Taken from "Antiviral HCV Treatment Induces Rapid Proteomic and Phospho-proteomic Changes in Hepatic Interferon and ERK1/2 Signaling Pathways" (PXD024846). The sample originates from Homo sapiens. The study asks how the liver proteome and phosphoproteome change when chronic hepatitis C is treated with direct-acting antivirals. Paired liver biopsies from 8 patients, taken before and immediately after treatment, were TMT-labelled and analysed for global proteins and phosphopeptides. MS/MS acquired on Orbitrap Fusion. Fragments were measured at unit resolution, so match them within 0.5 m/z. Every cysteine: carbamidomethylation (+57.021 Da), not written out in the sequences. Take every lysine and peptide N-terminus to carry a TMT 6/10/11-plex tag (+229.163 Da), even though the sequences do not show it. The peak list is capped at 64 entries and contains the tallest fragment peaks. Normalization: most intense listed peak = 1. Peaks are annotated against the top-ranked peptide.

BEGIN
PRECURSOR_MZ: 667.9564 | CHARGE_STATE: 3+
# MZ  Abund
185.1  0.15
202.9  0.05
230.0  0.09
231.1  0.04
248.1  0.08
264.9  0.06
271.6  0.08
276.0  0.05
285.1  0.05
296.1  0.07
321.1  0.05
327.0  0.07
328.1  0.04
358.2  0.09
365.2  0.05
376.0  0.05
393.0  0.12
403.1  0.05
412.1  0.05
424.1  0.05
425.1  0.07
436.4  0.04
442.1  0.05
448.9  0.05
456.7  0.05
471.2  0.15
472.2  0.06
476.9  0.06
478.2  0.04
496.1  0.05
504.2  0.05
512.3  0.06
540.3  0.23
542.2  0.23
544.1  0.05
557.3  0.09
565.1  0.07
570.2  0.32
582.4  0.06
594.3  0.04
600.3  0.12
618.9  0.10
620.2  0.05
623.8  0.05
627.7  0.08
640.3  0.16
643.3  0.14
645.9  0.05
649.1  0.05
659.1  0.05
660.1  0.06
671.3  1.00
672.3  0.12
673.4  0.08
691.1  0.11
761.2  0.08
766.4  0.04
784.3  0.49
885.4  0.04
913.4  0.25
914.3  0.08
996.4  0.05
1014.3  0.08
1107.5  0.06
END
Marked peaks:
y_3 +ES(+79.97)P 412.1
y_4 +Q 540.3
b_1 +Q 358.2
b_2 +L 471.2
b_3 +A 542.2
b_4 +E 671.3
b_5 +L 784.3
b_6 +E 913.4
b_7 +T 1014.3
y_2-H3PO4 185.1
y_2-H2O 264.9
y_4-H3PO4 442.1
y_7-H3PO4 761.2
b_5-H2O 766.4
a_4 643.3
a_6 885.4
b_2 13C 472.2
b_4 13C 672.3
b_6 13C 914.3
Top hit: QLAELETEDGM(+15.99)QES(+79.97)P, 0.98
PTMs: oxidation on M11 and phosphorylation on S14 | Precursor mass error: -0.8 ppm | Explained intensity: 52% | Cleavages seen: 9 of 14 | Protein match: Myotubularin-related protein 9 (MTMR9, Q96QG7) | Residues: 535-549 | Organism: Homo sapiens | Observed mass: 2000.847 Da | Order not shown by the fragments: E8-M11, E13-P15